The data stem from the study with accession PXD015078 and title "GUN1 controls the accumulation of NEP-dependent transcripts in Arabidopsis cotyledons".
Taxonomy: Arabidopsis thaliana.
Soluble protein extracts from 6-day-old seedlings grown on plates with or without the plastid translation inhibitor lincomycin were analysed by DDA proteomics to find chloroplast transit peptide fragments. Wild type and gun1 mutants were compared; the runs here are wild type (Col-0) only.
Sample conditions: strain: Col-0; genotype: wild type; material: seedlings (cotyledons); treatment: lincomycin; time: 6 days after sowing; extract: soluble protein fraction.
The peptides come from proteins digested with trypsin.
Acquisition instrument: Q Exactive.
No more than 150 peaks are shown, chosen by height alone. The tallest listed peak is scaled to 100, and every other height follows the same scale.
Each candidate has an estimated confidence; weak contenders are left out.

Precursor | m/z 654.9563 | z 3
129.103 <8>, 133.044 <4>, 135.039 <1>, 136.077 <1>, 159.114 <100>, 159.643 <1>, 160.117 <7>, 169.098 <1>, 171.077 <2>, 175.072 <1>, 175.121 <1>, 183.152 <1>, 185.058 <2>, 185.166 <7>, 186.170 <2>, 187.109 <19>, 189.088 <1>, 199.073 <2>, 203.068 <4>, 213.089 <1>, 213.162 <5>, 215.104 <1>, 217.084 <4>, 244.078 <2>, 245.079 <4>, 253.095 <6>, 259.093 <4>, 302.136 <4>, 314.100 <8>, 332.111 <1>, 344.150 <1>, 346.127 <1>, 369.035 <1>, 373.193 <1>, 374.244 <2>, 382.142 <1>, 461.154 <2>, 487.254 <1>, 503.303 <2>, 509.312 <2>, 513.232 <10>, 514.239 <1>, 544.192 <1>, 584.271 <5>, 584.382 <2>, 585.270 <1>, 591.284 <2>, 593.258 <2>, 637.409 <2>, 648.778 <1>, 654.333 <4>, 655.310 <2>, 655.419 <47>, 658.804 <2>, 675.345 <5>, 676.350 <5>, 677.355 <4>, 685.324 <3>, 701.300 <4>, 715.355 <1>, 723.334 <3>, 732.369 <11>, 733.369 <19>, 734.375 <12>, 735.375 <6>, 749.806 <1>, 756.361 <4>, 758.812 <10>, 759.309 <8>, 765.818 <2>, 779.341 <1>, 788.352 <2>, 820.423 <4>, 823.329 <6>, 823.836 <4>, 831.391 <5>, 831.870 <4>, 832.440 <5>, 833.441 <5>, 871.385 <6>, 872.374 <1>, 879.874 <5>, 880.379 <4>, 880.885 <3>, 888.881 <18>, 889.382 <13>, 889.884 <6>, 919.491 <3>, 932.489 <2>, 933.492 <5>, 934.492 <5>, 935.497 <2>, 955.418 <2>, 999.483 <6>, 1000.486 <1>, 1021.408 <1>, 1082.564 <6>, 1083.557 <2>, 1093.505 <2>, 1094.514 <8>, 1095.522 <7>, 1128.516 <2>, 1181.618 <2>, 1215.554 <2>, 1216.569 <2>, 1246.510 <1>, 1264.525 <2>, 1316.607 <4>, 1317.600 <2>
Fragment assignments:
513.232 → y_4
584.271 → y_5
685.324 → y_6
756.361 → y_7
871.385 → y_8
999.483 → y_9
1128.516 → y_10
1215.554 → y_11
1316.607 → y_12
658.804 → y_12++
723.334 → y_13++
888.881 → y_16++
187.109 → b_2
302.136 → b_3
779.341 → y_14-NH3++
879.874 → y_16-H2O++
169.098 → b_2-H2O
159.114 → a_2
171.077 → int(TS-H2O)
175.072 → int(DS-CO)
185.058 → int(DS-H2O)
189.088 → int(TS)
199.073 → int(SE-H2O)
203.068 → int(DS)
215.104 → int(VD)
217.084 → int(SE)
245.079 → int(DE)
253.095 → int(HD)
259.093 → int(EE)
314.100 → int(DSE-H2O)
332.111 → int(DSE)
346.127 → int(SEE)
461.154 → int(DSEE)
160.117 → a_2 M+1
514.239 → y_4 M+1
585.270 → y_5 M+1
880.379 → y_16-H2O++ M+1
880.885 → y_16-H2O++ M+2
889.382 → y_16++ M+1
889.884 → y_16++ M+2
1000.486 → y_9 M+1
1317.600 → y_12 M+1
Plausible peptides:
- SVDSEETSEKDATAHDEL, 99%
PTMs: none; Elemental formula: C78H123N21O38; Calculated monoisotopic mass: 1961.8338 Da; Precursor mass error: +6.8 ppm; Explained intensity: 49%; Taxon: Arabidopsis thaliana; Observed mass: 1961.847 Da; Residues whose order the peaks leave open: S1-V2, S4-E5, H15-L18